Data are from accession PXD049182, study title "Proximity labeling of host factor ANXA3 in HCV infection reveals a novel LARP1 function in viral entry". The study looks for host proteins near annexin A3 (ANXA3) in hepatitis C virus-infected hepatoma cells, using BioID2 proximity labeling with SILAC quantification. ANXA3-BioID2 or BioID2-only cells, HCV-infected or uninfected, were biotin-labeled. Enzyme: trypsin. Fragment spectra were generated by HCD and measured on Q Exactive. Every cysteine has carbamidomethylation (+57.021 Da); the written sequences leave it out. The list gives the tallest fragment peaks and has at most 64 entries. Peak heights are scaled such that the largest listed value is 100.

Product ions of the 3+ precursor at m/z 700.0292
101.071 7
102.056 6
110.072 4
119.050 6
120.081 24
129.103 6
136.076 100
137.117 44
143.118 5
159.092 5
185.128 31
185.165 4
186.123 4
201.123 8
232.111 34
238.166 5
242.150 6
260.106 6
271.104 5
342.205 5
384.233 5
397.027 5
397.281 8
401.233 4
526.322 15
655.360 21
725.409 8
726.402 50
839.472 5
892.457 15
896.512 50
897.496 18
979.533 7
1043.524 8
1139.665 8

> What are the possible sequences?
TK(+8)YSLQYYM(ox)GLAEELVR(+10) (confident, 99%)

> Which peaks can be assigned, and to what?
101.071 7 imm(Q)
102.056 6 imm(E)
110.072 4 unassigned
119.050 6 unassigned
120.081 24 unassigned
129.103 6 unassigned
136.076 100 imm(Y)
137.117 44 unassigned
143.118 5 unassigned
159.092 5 unassigned
185.128 31 y1
185.165 4 unassigned
186.123 4 unassigned
201.123 8 internal SL
232.111 34 unassigned
238.166 5 b2
242.150 6 internal LQ
260.106 6 unassigned
271.104 5 unassigned
342.205 5 internal ELV
384.233 5 unassigned
397.027 5 unassigned
397.281 8 y3
401.233 4 b3
526.322 15 y4
655.360 21 y5
725.409 8 unassigned
726.402 50 y6
839.472 5 y7
892.457 15 b7
896.512 50 y8
897.496 18 unassigned
979.533 7 unassigned
1043.524 8 y9
1139.665 8 unassigned

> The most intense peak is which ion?
Peak at m/z 136.076, assigned imm(Y): the immonium ion of tyrosine.

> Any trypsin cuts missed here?
No missed sites.

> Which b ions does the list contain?
b2, b3 and b7.

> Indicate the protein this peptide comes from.
Pyruvate carboxylase, mitochondrial (PC, P11498, Homo sapiens), residues 716 to 732.